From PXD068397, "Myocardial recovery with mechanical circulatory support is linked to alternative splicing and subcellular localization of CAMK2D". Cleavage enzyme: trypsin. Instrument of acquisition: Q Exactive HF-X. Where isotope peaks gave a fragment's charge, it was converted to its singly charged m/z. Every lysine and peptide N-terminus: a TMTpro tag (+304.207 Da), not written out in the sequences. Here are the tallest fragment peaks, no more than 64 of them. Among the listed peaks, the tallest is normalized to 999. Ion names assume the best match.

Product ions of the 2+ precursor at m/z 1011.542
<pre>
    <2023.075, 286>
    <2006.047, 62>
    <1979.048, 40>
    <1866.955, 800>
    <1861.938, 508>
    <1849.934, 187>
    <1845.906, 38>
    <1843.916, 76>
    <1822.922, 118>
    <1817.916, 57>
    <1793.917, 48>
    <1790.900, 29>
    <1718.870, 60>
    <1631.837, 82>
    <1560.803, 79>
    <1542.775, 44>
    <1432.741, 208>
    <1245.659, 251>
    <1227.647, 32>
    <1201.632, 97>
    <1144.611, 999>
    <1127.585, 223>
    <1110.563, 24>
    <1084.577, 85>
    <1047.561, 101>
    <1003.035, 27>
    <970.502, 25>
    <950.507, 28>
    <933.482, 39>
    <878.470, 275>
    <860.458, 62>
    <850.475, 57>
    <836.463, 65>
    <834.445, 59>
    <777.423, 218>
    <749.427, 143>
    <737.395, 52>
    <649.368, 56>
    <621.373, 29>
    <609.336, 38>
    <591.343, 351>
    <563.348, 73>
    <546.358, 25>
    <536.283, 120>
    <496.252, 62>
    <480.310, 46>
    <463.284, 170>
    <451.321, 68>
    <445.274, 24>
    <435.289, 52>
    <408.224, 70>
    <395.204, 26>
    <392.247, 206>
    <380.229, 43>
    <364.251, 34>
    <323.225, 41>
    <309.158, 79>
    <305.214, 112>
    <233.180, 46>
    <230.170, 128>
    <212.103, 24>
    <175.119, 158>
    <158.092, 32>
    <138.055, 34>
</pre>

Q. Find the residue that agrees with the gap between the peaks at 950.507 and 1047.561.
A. Taking the difference yields 97.054, in agreement with proline (P), residue mass 97.053.

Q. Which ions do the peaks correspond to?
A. 175.12 [y1 +R]; 395.20 [y3 +GY]; 496.25 [y4 +T]; 609.34 [y5 +L]; 737.40 [y6 +Q]; 836.46 [y7 +V]; 950.51 [y8 +N]; 1047.56 [y9 +P]; 1144.61 [y10 +P]; 1245.66 [y11 +T]; 392.25 [b1 +S]; 463.28 [b2 +A]; 591.34 [b3 +Q]; 777.42 [b4 +W]; 878.47 [b5 +T]; 158.09 [y1-NH3]; 933.48 [y8-NH3]; 1127.59 [y10-NH3]; 1227.65 [y11-H2O]; 1542.78 [y13-NH3]; 445.27 [b2-H2O]; 860.46 [b5-H2O]; 364.25 [a1]; 435.29 [a2]; 563.35 [a3]; 749.43 [a4]; 850.48 [a5]; 1003.04 [precursor-NH3^2]; 212.10 [int PN]; 309.16 [int PPN]; 408.22 [int PPNV]; 536.28 [int PPNVQ]; 649.37 [int PPNVQL]; 305.21 [intact tag]

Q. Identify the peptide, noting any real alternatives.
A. SAQWTPPNVQLTGYR
Reliability: 99%

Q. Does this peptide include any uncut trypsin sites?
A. None were missed.

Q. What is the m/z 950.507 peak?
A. The ion observed at m/z 950.507 is y8. It represents the last 8 residues (NVQLTGYR), charge 1+.

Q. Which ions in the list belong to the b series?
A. b1, b2, b3, b4 and b5.

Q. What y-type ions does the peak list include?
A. y1, y3, y4, y5, y6, y7, y8, y9, y10 and y11.